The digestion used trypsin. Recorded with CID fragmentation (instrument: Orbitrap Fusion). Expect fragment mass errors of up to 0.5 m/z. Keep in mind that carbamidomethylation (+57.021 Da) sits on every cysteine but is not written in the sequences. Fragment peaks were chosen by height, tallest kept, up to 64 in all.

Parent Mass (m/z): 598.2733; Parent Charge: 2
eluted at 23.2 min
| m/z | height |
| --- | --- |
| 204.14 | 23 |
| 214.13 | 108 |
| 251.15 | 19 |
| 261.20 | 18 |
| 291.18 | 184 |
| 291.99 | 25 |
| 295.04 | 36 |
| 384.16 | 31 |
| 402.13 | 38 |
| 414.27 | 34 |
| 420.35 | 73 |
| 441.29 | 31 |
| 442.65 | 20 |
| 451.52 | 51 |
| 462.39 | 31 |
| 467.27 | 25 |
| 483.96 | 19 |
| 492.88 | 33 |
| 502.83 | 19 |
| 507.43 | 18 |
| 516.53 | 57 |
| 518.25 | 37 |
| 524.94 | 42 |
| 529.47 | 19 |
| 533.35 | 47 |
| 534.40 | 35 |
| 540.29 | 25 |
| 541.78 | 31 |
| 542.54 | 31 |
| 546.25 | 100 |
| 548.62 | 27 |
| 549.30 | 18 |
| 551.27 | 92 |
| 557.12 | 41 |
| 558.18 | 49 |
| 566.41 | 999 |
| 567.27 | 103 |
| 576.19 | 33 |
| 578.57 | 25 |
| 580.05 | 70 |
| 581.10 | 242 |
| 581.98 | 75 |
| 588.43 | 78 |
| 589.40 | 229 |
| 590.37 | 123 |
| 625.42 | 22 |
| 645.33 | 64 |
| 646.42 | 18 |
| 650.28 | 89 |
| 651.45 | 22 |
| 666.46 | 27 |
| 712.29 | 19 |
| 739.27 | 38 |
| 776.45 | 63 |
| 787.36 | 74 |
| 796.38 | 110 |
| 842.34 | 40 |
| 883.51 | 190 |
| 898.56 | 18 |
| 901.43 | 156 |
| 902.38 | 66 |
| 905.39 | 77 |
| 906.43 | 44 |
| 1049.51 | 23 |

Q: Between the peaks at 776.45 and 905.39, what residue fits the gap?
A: The gap is 128.94, which matches glutamate (E), residue mass 129.04.

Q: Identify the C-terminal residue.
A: Residue: lysine (K).

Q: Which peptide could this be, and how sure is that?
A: FM(ox)NHVMESGK [0.99]

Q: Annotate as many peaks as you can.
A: y2 at 204.14, y3 at 291.18, y4 at 420.35, y5 at 551.27, y6 at 650.28, y7 at 787.36, y8 at 901.43, b2 at 295.04, b4 at 546.25, b5 at 645.33, b6 at 776.45, b7 at 905.39, b9 at 1049.51, y4-H2O at 402.13, y5-H2O at 533.35, y8-H2O at 883.51, a4 at 518.25, precursor-H2O^2 at 589.40, b5 M+1 at 646.42, y6 M+1 at 651.45, y8 M+1 at 902.38, b7 M+1 at 906.43

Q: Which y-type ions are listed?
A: y2, y3, y4, y5, y6, y7 and y8.

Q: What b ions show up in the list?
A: b2, b4, b5, b6, b7 and b9.

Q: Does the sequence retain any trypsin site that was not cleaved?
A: No missed cleavages.